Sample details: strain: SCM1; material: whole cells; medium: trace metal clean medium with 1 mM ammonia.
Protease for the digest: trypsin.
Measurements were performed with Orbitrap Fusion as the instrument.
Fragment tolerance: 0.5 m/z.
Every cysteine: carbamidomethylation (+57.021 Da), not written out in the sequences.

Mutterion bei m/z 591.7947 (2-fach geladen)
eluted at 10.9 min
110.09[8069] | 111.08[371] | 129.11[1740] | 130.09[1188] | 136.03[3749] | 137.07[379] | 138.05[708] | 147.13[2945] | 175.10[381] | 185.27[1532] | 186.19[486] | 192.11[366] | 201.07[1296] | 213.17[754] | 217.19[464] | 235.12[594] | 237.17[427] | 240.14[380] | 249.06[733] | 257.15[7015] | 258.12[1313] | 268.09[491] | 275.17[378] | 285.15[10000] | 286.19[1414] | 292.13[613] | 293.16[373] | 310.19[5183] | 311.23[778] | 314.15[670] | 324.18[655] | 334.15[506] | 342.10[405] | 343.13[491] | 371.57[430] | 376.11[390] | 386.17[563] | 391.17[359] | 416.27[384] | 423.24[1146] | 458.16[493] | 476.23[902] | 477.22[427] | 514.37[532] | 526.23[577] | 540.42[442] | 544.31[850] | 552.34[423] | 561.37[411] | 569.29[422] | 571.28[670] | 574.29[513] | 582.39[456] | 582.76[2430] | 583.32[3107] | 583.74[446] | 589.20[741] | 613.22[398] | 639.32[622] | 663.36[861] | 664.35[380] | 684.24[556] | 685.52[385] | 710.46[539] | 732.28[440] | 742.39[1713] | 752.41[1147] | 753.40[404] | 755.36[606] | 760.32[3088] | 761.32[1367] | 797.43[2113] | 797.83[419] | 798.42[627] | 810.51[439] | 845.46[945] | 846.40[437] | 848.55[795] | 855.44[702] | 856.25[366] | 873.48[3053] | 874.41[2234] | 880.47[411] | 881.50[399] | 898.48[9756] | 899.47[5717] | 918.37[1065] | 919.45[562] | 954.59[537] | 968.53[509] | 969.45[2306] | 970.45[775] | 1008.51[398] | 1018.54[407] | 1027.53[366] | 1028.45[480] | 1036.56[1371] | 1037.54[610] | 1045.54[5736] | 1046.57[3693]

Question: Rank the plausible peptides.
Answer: HFTSASEIYK [0.99]

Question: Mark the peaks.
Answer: 147.13 [y1] | 310.19 [y2] | 423.24 [y3] | 552.34 [y4] | 639.32 [y5] | 710.46 [y6] | 797.43 [y7] | 898.48 [y8] | 1045.54 [y9] | 285.15 [b2] | 386.17 [b3] | 544.31 [b5] | 760.32 [b7] | 873.48 [b8] | 1036.56 [b9] | 129.11 [y1-H2O] | 880.47 [y8-H2O] | 1027.53 [y9-H2O] | 526.23 [b5-H2O] | 613.22 [b6-H2O] | 742.39 [b7-H2O] | 855.44 [b8-H2O] | 1018.54 [b9-H2O] | 257.15 [a2] | 845.46 [a8] | 1008.51 [a9] | 582.76 [prec-H2O^2] | 136.03 [Y immonium] | 761.32 [b7 M+1] | 856.25 [b8-H2O M+1] | 899.47 [y8 M+1] | 1037.54 [b9 M+1] | 1046.57 [y9 M+1]

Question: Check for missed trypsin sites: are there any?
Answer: None present.

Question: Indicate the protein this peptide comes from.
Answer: DNA repair and recombination protein RadA (radA, A9A3M0), residues 71 to 80.